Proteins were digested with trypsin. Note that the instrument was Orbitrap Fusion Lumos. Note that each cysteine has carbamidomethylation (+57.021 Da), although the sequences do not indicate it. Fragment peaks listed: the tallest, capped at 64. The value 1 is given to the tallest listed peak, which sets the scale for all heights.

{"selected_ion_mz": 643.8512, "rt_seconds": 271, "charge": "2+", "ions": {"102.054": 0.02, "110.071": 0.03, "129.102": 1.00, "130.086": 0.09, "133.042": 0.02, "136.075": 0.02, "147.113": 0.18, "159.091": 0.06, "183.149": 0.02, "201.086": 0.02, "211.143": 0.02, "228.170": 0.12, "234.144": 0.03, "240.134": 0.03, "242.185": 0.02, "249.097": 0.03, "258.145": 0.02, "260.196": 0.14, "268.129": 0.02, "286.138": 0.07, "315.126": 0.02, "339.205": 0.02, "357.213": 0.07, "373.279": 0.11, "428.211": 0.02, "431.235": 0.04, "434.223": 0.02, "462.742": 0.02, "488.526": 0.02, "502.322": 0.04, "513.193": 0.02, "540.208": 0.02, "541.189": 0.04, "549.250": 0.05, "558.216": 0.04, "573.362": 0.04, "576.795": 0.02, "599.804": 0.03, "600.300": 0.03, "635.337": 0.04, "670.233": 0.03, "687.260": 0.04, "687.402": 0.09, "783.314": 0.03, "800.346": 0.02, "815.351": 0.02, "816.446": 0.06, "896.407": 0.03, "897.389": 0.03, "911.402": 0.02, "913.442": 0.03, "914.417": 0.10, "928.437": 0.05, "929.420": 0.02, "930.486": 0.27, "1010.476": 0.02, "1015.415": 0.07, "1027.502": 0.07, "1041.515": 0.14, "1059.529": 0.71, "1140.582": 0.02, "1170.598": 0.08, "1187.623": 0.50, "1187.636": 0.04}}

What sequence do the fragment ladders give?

The precursor appears at m/z 643.8512 with charge 2+; its neutral mass is 1285.688 Da.

Take water plus a proton (19.018) as the start and read the y series from the C-terminus:
y1 147.113: +128.095 = K
y2 260.196: +113.083 = L/I
y3 373.279: +113.083 = L/I
y4 502.322: +129.043 = E
y5 573.362: +71.040 = A
y6 687.402: +114.040 = N
y7 816.446: +129.044 = E
y8 930.486: +114.040 = N
y9 1059.529: +129.043 = E
y10 1187.623: +128.094 = K
Intact peptide (MH+) less the final y ion: 99.07 = V

From the N-terminus, the b series, with one proton (1.007) as its origin:
b2 228.170: +227.163 = a gap that fits K + V (order open)
b3 357.213: +129.043 = E
b5 600.300: +243.087 = a gap that fits D + Q, or E + N, or G + W (order open)
b 914.417: +314.117 = a stretch of undetermined residues
b 1027.502: +113.085 = L/I
b 1140.582: +113.080 = L/I
Difference between MH+ less water and the last b ion: 128.10 = K

The peptide assignment is VKENENAELLK, for which the calculated mass is 1285.688 Da. The steps do not tell L from I, so the letters chosen there are not shown by the ladders.

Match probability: 99%
Annotated peaks: 147.113 y(1); 260.196 y(2); 373.279 y(3); 502.322 y(4); 573.362 y(5); 687.402 y(6); 816.446 y(7); 930.486 y(8); 1059.529 y(9); 1187.623 y(10); 228.170 b(2); 357.213 b(3); 600.300 b(5); 914.417 b(8); 1027.502 b(9); 1140.582 b(10); 129.102 y(1)-H2O; 130.086 y(1)-NH3; 242.185 y(2)-H2O; 1041.515 y(9)-H2O; 1170.598 y(10)-NH3; 211.143 b(2)-NH3; 339.205 b(3)-H2O; 896.407 b(8)-H2O; 897.389 b(8)-NH3; 1010.476 b(9)-NH3; 635.337 parent-NH3 2+; 201.086 int(AE); 240.134 int(KE-H2O); 258.145 int(KE); 315.126 int(ENA); 428.211 int(NAEL); 102.054 immonium E